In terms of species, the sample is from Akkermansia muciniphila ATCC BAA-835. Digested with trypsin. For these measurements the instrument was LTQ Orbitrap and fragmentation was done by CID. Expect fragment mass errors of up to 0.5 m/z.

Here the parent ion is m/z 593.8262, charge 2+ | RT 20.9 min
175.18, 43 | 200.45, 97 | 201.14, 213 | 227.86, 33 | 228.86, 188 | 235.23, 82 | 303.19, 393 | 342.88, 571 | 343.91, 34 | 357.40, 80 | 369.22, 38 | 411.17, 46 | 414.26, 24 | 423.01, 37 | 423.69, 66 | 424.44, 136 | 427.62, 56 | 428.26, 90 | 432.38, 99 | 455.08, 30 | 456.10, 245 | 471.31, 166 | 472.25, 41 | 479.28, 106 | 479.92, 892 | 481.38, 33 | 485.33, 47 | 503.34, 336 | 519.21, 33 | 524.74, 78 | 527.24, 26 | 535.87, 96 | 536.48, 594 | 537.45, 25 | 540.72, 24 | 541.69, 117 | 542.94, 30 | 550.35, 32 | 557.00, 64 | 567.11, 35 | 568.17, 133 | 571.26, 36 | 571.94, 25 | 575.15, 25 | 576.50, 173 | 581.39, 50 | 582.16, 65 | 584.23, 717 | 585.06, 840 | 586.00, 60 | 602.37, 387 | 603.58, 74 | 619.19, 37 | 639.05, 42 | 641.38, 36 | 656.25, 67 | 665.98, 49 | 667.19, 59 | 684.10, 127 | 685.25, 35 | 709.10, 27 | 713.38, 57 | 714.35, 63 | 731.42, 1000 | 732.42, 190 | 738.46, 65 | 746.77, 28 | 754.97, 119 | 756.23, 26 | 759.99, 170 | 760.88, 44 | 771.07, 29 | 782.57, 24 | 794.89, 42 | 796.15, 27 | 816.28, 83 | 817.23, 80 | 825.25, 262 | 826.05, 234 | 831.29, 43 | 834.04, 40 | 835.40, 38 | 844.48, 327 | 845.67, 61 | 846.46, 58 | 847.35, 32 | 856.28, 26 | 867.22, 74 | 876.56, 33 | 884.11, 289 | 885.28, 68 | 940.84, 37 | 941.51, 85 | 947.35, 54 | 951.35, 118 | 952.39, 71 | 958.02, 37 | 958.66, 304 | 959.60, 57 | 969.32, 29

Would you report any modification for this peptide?
None.

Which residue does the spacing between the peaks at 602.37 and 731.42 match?
Between the peaks lies a gap of 129.05, matching glutamate (E), for which the residue mass is 129.04.

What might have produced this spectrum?
DINIEVAEKR
Reliability: firm

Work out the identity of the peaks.
201.14: a2, 228.86: b2, 303.19: y2, 342.88: b3, 428.26: a4, 456.10: b4, 479.92: y8²⁺, 503.34: y4, 536.48: y9²⁺, 567.11: b5-H2O, 568.17: b5-NH3, 602.37: y5, 667.19: b6-NH3, 684.10: b6, 685.25: b6 isotope, 731.42: y6, 732.42: y6 isotope, 844.48: y7, 845.67: y7 isotope, 867.22: b8-NH3, 884.11: b8, 885.28: b8 isotope, 958.66: y8, 959.60: y8 isotope